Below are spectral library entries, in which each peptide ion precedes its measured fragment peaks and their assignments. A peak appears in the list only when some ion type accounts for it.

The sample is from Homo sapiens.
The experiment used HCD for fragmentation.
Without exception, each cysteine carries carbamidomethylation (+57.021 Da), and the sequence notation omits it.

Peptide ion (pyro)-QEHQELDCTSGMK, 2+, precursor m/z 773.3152
(104.053) 11 "imm. M"
(110.071) 78 "imm. H"
(129.102) 53 "y1-H2O"
(130.086) 32 "y1-NH3"
(147.112) 49 "y1"
(266.123) 7 "internal-HQ"
(278.153) 11 "y2"
(335.175) 27 "y3"
(350.145) 35 "a3"
(378.140) 100 "b3"
(395.167) 42 "internal-EHQ"
(422.205) 27 "y4"
(478.204) 15 "a4"
(506.198) 81 "b4"
(523.253) 13 "y5"
(607.249) 6 "a5"
(635.241) 67 "b5"
(653.283) 37 "y11^2"
(683.287) 47 "y6"
(748.320) 22 "b6"
(764.312) 14 "precursor-H2O^2"
(764.805) 42 "precursor-NH3^2"
(798.311) 42 "y7"
(846.327) 7 "b7-NH3"
(863.352) 33 "b7"
(911.396) 55 "y8"
(1040.435) 69 "y9"
(1150.491) 10 "y10-H2O"
(1151.477) 29 "y10-NH3"
(1168.491) 25 "y10"
ID confidence: highly likely, 90%

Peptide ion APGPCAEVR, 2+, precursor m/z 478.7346
(102.055) 3 "imm. E"
(112.087) 2 "imm. R-NH3"
(127.087) 17 "internal-PG-CO"
(133.043) 6 "imm. C(cam)"
(141.102) 38 "a2"
(155.081) 22 "internal-PG"
(158.092) 5 "y1-NH3"
(169.097) 21 "b2"
(175.119) 20 "y1"
(226.118) 7 "b3"
(230.096) 3 "internal-PC-CO"
(257.161) 3 "y2-NH3"
(258.091) 6 "internal-PC"
(274.187) 40 "y2"
(315.111) 7 "internal-GPC"
(317.652) 2 "y5^2"
(329.127) 2 "internal-PCA"
(366.179) 56 "y6^2"
(386.149) 2 "internal-GPCA"
(394.689) 15 "y7^2"
(403.230) 7 "y3"
(412.167) 2 "internal-PGPC"
(443.216) 89 "y8^2"
(458.171) 3 "internal-PCAE"
(474.267) 22 "y4"
(483.205) 2 "b5"
(612.242) 5 "internal-PGPCAE"
(634.297) 32 "y5"
(683.284) 2 "b7"
(731.350) 37 "y6"
(771.348) 3 "y7-NH3"
(788.371) 100 "y7"
(885.428) 7 "y8"
ID confidence: almost certain, 99%